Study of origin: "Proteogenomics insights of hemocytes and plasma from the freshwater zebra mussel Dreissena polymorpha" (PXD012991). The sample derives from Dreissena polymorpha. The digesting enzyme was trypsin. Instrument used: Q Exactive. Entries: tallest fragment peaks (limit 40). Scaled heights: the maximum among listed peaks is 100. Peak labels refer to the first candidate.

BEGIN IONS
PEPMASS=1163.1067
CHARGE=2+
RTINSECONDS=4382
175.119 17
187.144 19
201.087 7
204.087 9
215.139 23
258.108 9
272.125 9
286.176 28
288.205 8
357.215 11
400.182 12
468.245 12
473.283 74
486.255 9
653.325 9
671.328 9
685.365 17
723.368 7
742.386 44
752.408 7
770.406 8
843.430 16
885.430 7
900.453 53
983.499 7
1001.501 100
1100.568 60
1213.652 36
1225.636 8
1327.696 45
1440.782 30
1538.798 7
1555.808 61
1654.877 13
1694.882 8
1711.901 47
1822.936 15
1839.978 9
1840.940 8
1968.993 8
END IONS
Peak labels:
175.119 → y1
187.144 → a2
201.087 → int AE
215.139 → b2
258.108 → int EQ
272.125 → int AAE
286.176 → b3
288.205 → y2
357.215 → b4
400.182 → int AAEQ
468.245 → b5-H2O
473.283 → y4
486.255 → b5
653.325 → b7-H2O
685.365 → y6
742.386 → y7
770.406 → b8
843.430 → y8
885.430 → b9
900.453 → y9
983.499 → y10-H2O
1001.501 → y10
1100.568 → y11
1213.652 → y12
1225.636 → b12
1327.696 → y13
1440.782 → y14
1555.808 → y15
1654.877 → y16
1694.882 → y17-NH3
1711.901 → y17
1822.936 → y18-NH3
1968.993 → y19
Sequences that fit:
1) TLAAEQGVDLNLVTGTGPDGQIR | confident, 99%
Chemical formula: C98H165N29O36
Monoisotopic mass: 2324.1972 Da
Error: +0.7 ppm
Share of listed intensity explained: 94%
Backbone bonds with an ion: 19 of 22
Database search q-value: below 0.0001
Observed mass: 2324.199 Da